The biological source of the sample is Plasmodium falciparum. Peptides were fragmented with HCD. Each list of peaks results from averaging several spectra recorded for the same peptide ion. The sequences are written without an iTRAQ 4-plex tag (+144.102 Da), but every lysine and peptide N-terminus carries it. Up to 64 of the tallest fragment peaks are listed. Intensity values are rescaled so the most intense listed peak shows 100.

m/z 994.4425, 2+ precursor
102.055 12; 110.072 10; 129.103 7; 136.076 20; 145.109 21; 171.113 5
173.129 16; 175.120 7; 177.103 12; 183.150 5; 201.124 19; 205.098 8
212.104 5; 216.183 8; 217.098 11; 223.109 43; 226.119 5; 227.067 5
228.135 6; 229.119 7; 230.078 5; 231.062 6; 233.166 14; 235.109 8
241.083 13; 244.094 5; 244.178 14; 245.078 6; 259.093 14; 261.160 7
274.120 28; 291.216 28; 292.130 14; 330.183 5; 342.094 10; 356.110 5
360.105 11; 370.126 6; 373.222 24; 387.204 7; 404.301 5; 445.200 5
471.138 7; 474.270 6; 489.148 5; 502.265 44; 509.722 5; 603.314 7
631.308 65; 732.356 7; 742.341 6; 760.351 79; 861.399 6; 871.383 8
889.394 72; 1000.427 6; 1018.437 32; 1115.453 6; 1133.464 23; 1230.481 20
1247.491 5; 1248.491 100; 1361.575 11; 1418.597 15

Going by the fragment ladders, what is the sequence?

The neutral mass calculated from the precursor m/z 994.4425 and charge 2+ is 1986.870 Da.

The b-ion series, read from the N-terminus, with a start of 1.007 (one proton):
b1 244.178: +243.171 = V with the terminal +144.10
b2 373.222: +129.044 = E
b3 502.265: +129.043 = E
b4 631.308: +129.043 = E
b5 760.351: +129.043 = E
b6 889.394: +129.043 = E
b7 1018.437: +129.043 = E
b8 1133.464: +115.027 = D
b9 1248.491: +115.027 = D
b10 1361.575: +113.084 = L/I
b11 1418.597: +57.022 = G
From the final b ion to the full peptide (MH+, water subtracted): 551.27 = an unassigned stretch

What the steps support is VEEEEEEDDLG<gap 551.27>; they leave the rest open. Read L as L or I.

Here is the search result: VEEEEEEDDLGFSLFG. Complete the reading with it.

551.27: FSLFG, 551.274 by calculation
Whole peptide: calculated 1986.870 Da, measured 1986.870.

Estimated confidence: 99%
Matched peaks: b9 at 1248.491 | b5 at 760.351 | b6 at 889.394 | b4 at 631.308 | b3 at 502.265 | y2 at 223.109 | b7 at 1018.437 | int GFS-H2O at 274.120 | b2 at 373.222 | b8 at 1133.464 | whole tag at 145.109 | b9-H2O at 1230.481 | int SL at 201.124 | int SL-CO at 173.129 | b11 at 1418.597 | int LF-CO at 233.166 | b1 at 244.178 | int EE at 259.093 | int GFS at 292.130 | int EE-H2O at 241.083 | immonium E at 102.055 | b10 at 1361.575 | int FS-H2O at 217.098 | int EDD at 360.105 | int EDD-H2O at 342.094 | y2-H2O at 205.098 | a1 at 216.183 | int FS at 235.109 | b6-H2O at 871.383 | int LF at 261.160 | a4 at 603.314 | int DL at 229.119 | a5 at 732.356 | int ED at 245.078 | a6 at 861.399 | b7-H2O at 1000.427 | b5-H2O at 742.341 | a3 at 474.270 | int DD at 231.062 | b8-H2O at 1115.453 | int ED-H2O at 227.067 | int EEDD at 489.148 | int LG at 171.113